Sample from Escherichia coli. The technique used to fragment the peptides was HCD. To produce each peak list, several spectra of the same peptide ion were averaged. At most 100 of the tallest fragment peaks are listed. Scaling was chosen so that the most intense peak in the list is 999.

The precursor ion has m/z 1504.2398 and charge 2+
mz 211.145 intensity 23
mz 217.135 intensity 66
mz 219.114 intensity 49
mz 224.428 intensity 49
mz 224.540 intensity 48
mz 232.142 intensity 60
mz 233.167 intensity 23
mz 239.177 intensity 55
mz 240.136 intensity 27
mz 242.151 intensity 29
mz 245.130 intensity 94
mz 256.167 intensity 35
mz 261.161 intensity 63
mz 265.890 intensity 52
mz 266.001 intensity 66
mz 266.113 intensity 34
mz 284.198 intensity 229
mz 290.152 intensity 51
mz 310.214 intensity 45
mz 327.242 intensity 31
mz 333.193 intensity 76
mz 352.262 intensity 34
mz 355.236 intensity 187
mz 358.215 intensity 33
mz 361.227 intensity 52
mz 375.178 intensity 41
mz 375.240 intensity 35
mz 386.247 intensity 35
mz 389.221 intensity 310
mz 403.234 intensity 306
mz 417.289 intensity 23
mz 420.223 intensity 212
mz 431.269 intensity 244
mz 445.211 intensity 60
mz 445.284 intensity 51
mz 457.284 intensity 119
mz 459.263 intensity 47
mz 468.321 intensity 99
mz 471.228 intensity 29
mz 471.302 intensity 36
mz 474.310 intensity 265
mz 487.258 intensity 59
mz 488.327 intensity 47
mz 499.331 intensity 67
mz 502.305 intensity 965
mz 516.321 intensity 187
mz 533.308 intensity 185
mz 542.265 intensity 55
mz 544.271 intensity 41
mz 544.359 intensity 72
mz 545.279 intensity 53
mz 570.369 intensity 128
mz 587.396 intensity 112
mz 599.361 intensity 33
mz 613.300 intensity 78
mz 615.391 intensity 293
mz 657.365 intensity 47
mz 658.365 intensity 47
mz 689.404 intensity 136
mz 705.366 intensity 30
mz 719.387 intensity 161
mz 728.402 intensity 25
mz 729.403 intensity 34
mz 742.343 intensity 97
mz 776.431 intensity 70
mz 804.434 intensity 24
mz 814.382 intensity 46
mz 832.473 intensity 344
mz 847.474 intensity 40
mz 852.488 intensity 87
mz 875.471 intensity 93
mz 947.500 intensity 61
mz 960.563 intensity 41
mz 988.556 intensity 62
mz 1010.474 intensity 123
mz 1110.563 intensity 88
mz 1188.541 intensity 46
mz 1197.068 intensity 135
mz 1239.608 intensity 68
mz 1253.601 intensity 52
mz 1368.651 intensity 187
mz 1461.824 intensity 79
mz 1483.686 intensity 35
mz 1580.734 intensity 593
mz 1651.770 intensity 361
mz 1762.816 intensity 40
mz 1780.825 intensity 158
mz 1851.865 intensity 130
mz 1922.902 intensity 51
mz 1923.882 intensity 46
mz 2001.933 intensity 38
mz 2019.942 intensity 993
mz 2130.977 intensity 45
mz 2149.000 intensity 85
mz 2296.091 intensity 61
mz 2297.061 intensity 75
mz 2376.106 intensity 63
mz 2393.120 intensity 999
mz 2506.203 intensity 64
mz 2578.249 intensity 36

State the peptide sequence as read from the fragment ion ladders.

The precursor ion at m/z 1504.2398 carries charge 2+, so its neutral mass is 3006.465 Da.

Here is the y series, read from the C-terminus and starting from water plus a proton (19.018):
y2 232.142: +213.124 = possibly G + R, or N + V (order not shown)
y3 333.193: +101.051 = T
y4 420.223: +87.030 = S
y5 533.308: +113.085 = L/I
y6 719.387: +186.079 = W
y7 832.473: +113.086 = L/I
y8 947.500: +115.027 = D
y9 1110.563: +163.063 = Y
y10 1239.608: +129.045 = E
y11 1368.651: +129.043 = E
y12 1483.686: +115.035 = D
y13 1580.734: +97.048 = P
y14 1651.770: +71.036 = A
y15 1780.825: +129.055 = E
y16 1851.865: +71.040 = A
y17 1922.902: +71.037 = A
y18 2019.942: +97.040 = P
y19 2149.000: +129.058 = E
y21 2393.120: +244.120 = possibly F + P, or L/I + M (order not shown)
y22 2506.203: +113.083 = L/I
Remaining mass between the last y ion and MH+: 501.27 = residues not identified by this step

b series from the N-terminal end, starting value H+ (1.007):
b(n) 284.198: +283.191 = residues not identified by this step
b(n) 431.269: +147.071 = F
b(n) 502.305: +71.036 = A
b(n) 615.391: +113.086 = L/I
b(n) 988.556: +373.165 = residues not identified by this step

What the steps support is [283.191 Da]FAL[244.120 Da]EPAAEAPDEEYDLWLST[213.124 Da]; they leave the rest open. Leu and Ile weigh the same, so both are written L.

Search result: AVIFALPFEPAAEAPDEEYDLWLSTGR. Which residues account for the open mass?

283.191: AVI, 283.190 by calculation
244.120: PF, 244.121 by calculation
213.124: GR, 213.123 by calculation
Calculated mass 3006.465 Da; observed 3006.465 Da.

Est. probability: 0.99
Ions assigned: y21 = 2393.120, y18 = 2019.942, b5 = 502.305, y13 = 1580.734, y14 = 1651.770, y7 = 832.473, b6 = 615.391, a5 = 474.310, b4 = 431.269, b3 = 284.198, y4 = 420.223, y11 = 1368.651, y5 = 533.308, y6 = 719.387, y15 = 1780.825, y21(2+) = 1197.068, y16 = 1851.865, y18(2+) = 1010.474, a6 = 587.396, int. PF = 245.130, y9 = 1110.563, y19 = 2149.000, int. PFEPAA = 613.300, y3 = 333.193, y10 = 1239.608, int. PF-28 = 217.135, y22 = 2506.203, int. IF = 261.161, b9 = 988.556, y8 = 947.500, int. FEPA = 445.211, y2 = 232.142, int. LPFE = 487.258, int. PFEPA = 542.265, y22(2+) = 1253.601, y17 = 1922.902, int. IFAL = 445.284, int. FA = 219.114, y21-17(2+) = 1188.541, y17 13C = 1923.882, y19-18 = 2130.977, a9 = 960.563, y15-18 = 1762.816, y18-18 = 2001.933, y12 = 1483.686, int. LPF = 358.215, int. PFEP = 471.228, int. PAA = 240.136, int. LP = 211.145, int. IF-28 = 233.167